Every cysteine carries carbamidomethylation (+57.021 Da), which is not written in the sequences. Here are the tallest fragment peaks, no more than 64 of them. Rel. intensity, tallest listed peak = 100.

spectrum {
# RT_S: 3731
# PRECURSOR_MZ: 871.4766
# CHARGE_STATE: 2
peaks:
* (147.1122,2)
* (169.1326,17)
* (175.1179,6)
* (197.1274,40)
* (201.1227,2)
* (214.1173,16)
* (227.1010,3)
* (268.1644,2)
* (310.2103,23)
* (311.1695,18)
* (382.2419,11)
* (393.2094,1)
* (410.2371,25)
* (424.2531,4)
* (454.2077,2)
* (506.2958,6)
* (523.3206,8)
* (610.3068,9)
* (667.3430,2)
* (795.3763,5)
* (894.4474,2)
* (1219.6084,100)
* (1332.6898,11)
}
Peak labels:
147.1122: y1 +K
454.2077: y3 +CF
795.3763: y6 +NQV
894.4474: y7 +V
1219.6084: y10 +PEV
610.3068: y10^2
1332.6898: y11 +I
214.1173: b2 +VN
311.1695: b3 +P
410.2371: b4 +V
523.3206: b5 +I
393.2094: b4-NH3
506.2958: b5-NH3
382.2419: a4
169.1326: internal-PV-CO
197.1274: internal-PV
227.1010: internal-PE
310.2103: internal-PVI
424.2531: internal-NPVI
Call: VNPVIPEVVNQVCFK
Conf.: 90%
Lower-ranked matches: none close
Calculated mass: 1740.9233 Da
Explained intensity: 96%

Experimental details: Experimental condition: organism: Homo sapiens; material: dental calculus (ancient). Protease: trypsin. Analysis was carried out on Q Exactive HF.